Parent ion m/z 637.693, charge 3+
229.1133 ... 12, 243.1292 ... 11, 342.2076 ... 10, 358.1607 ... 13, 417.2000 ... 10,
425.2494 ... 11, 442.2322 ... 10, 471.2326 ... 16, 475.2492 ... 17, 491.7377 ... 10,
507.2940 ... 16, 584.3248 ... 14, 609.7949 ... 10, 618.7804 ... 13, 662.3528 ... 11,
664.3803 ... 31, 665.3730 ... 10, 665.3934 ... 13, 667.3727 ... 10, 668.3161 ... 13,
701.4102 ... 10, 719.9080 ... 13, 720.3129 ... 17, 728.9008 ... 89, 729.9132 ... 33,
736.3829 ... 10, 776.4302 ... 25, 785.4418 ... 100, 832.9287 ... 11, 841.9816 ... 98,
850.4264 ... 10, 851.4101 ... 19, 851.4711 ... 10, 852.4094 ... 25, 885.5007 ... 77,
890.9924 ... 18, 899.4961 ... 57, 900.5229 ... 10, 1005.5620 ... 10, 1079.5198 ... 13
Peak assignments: 229.1133 = b2, 342.2076 = y6-H2O++, 475.2492 = y4, 507.2940 = y9++, 584.3248 = b5, 664.3803 = y12++, 701.4102 = y6, 728.9008 = y13++, 776.4302 = y14-H2O++, 785.4418 = y14++, 841.9816 = y15++, 885.5007 = y8, 890.9924 = y16-NH3++, 899.4961 = y16++
Proposed sequence: LDIIETNVKPSILEAQK
Confidence: 0.99
Other contenders: none found
Modifications: none
Molecular formula: C85H147N21O28
Calculated mass: 1910.0724 Da
Intensity explained: 63%
Bonds covered: 9 of 16
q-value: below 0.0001
Organism: Homo sapiens
Neutral mass: 1910.057 Da

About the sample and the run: Sampled organism(s): Homo sapiens. Experimental condition: material: esophagogastric junction tissue. The proteins were cleaved with trypsin. These spectra were measured on autoflex.